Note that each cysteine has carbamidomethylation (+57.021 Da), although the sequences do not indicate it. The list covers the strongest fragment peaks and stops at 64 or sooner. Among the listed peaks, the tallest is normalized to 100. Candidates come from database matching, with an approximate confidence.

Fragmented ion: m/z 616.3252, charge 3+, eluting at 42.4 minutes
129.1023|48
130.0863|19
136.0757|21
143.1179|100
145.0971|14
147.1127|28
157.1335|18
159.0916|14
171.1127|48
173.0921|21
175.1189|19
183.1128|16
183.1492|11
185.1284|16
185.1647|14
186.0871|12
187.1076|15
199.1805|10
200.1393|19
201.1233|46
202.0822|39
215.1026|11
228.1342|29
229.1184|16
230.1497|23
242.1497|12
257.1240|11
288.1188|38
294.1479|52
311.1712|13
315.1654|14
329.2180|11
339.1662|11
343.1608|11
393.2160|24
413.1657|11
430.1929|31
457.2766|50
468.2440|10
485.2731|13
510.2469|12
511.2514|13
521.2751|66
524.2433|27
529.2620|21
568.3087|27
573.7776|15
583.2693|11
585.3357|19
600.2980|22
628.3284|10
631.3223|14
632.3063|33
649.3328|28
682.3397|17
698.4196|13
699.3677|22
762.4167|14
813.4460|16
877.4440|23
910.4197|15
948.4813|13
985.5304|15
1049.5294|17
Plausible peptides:
* AVSNLDVVTADIQGAVM[Oxidation]K 99%
Theoretical neutral mass: 1845.9506 Da; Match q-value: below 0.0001; Taxon: Aliivibrio salmonicida; Precursor neutral mass: 1845.954 Da
Annotation: y1-H2O = 129.1023; y1-NH3 = 130.0863; a2 = 143.1179; internal TA-CO = 145.0971; y1 = 147.1127; b2 = 171.1127; internal TA = 173.0921; internal VT-H2O = 183.1128; internal QG = 186.0871; internal VS = 187.1076; internal NL-CO = 200.1393; internal VT = 201.1233; internal SN = 202.0822; internal DV = 215.1026; internal NL = 228.1342; internal LD = 229.1184; a3 = 230.1497; internal IQ = 242.1497; internal QGA = 257.1240; internal TAD = 288.1188; y2 = 294.1479; internal SNL = 315.1654; y3-CH4SO = 329.2180; internal NLD = 343.1608; y3 = 393.2160; internal SNLD = 430.1929; a5 = 457.2766; b5-NH3 = 468.2440; b5 = 485.2731; y5 = 521.2751; b6-NH3 = 583.2693; y6-CH4SO = 585.3357; b6 = 600.2980; y6-NH3 = 632.3063; y6 = 649.3328; b7-NH3 = 682.3397; y7-CH4SO = 698.4196; b7 = 699.3677; y7 = 762.4167; y8-CH4SO = 813.4460; y8 = 877.4440; y9 = 948.4813; y10-CH4SO = 985.5304; y10 = 1049.5294

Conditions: The sample comes from Aliivibrio salmonicida LFI1238. Experimental condition: strain: LFI1238; medium: minimal medium with 1% beta-chitin as sole carbon source; time: mid-exponential phase. Protease used: trypsin. Mass spectrometer: Q Exactive. Fragmentation method: HCD.